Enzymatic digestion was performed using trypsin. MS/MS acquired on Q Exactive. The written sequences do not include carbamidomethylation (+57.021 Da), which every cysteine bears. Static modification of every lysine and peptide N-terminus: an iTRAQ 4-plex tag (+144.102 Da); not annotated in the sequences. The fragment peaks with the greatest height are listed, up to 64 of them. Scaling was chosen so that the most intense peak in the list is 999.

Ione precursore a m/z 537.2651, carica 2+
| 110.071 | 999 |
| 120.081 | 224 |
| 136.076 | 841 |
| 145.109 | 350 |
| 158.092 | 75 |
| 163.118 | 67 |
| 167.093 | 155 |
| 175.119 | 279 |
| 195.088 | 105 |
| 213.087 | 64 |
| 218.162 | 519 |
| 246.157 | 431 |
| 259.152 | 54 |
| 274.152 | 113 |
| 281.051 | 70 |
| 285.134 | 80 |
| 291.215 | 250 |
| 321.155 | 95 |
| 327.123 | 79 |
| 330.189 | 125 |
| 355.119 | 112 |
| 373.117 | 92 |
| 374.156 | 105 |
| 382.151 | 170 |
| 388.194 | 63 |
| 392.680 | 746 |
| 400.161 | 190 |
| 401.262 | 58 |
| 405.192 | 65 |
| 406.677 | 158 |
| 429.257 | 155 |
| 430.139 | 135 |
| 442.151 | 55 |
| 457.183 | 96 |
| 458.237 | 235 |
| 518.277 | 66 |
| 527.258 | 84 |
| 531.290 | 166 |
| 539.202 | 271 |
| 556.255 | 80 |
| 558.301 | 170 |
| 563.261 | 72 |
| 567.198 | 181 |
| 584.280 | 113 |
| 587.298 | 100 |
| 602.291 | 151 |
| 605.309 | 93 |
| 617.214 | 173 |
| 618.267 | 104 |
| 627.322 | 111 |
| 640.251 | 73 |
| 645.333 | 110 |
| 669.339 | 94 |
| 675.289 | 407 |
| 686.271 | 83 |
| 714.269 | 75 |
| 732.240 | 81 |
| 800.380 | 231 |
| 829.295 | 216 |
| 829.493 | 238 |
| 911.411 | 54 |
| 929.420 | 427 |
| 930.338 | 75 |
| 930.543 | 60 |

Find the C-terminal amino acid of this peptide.
R (arginine).

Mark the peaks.
y1: 175.12
y4: 556.26
y5: 669.34
y6: 800.38
b1: 274.15
b2: 405.19
b3: 518.28
b4: 605.31
y1-NH3: 158.09
y2-NH3: 321.16
b4-H2O: 587.30
a1: 246.16
immonium Y: 136.08
intact tag: 145.11

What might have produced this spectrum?
1. EMLSMYR | very strong

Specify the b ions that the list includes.
b1, b2, b3 and b4.